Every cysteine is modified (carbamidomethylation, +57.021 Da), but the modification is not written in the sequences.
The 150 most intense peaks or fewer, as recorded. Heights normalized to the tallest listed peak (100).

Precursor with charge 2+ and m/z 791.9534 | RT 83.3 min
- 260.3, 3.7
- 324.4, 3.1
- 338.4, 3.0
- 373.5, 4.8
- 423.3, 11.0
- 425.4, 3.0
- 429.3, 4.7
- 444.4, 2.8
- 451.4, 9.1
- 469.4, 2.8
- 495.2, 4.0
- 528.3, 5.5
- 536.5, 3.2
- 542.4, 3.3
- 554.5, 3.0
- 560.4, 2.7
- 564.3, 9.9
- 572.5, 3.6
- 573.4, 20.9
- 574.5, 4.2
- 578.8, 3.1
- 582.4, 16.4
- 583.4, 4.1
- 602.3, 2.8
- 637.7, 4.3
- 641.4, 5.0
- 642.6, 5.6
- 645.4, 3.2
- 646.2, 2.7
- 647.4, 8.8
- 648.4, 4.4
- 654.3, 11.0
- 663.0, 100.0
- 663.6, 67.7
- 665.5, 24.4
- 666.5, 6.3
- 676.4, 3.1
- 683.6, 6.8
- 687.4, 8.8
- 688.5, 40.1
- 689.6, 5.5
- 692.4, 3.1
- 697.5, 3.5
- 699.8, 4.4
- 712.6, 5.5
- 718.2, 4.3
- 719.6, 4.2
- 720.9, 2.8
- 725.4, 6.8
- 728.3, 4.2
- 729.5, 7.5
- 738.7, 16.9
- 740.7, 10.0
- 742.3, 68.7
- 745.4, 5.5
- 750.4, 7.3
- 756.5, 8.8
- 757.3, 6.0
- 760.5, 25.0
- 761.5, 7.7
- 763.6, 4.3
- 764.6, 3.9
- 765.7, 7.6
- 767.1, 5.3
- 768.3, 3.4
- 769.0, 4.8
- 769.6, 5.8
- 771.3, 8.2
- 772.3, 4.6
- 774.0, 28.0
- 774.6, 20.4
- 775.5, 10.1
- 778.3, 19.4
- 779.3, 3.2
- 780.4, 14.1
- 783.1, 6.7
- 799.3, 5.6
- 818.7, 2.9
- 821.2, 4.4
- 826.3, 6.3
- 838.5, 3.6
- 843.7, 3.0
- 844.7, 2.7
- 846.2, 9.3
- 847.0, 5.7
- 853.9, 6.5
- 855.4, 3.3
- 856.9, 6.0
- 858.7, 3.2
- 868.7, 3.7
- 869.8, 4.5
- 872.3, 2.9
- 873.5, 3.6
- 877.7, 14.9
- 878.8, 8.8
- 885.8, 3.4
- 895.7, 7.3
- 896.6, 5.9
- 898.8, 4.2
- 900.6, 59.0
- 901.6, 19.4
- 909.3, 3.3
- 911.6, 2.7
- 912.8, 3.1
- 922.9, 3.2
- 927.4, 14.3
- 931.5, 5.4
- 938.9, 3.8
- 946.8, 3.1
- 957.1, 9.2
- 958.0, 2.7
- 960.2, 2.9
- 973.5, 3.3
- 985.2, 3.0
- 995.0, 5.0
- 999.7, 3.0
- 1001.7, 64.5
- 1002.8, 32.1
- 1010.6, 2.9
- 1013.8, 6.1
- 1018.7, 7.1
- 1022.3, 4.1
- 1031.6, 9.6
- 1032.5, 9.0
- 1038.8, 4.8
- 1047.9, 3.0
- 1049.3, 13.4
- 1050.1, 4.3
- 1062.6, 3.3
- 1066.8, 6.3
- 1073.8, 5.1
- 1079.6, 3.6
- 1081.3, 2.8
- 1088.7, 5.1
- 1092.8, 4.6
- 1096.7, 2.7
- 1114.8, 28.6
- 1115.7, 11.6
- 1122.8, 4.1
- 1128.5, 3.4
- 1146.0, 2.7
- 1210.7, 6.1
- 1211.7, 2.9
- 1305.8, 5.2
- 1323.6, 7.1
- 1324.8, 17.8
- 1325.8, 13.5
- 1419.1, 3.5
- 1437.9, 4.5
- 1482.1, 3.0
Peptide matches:
1. EEPILTLVDEAIIK: confident
Modified residues: none
Calculated monoisotopic mass: 1581.8865 Da
Explained intensity: 41%
Backbone bonds with an ion: 9 of 13
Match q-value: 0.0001
Source protein: Protein kinase C epsilon type (Prkce, P16054)
Protein's organism: Mus musculus
Neutral mass: 1581.892 Da
Order not fixed by the main ion series: P3-I4, L7-V8, I13-K14
Explained peaks:
- 663.0: y12^2
- 1001.7: y9
- 900.6: y8
- 688.5: y6
- 1002.8: y9 M+1
- 1114.8: y10
- 665.5: b6-H2O
- 573.4: y5
- 901.6: y8 M+1
- 1324.8: y12
- 582.4: b5
- 877.7: b8-H2O
- 1325.8: y12 M+1
- 1115.7: y10 M+1
- 564.3: b5-H2O
- 878.8: b8-H2O M+1
- 895.7: b8
- 1323.6: b12
- 683.6: b6
- 666.5: b6-H2O M+1
- 769.6: y7-H2O
- 689.6: y6 M+1
- 1305.8: b12-H2O
- 373.5: y3
- 574.5: y5 M+1
- 583.4: b5 M+1
- 260.3: y2
- 554.5: a5
- 1010.6: b9
- 469.4: b4
- 444.4: y4
- 1096.7: y10-H2O

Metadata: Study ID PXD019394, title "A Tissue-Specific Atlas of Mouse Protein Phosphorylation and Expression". Biological source: Mus musculus. Proteolysis: trypsin. The fragmentation method was CID, and the measurements were made on LTQ Orbitrap. Fragment tolerance: 0.5 m/z.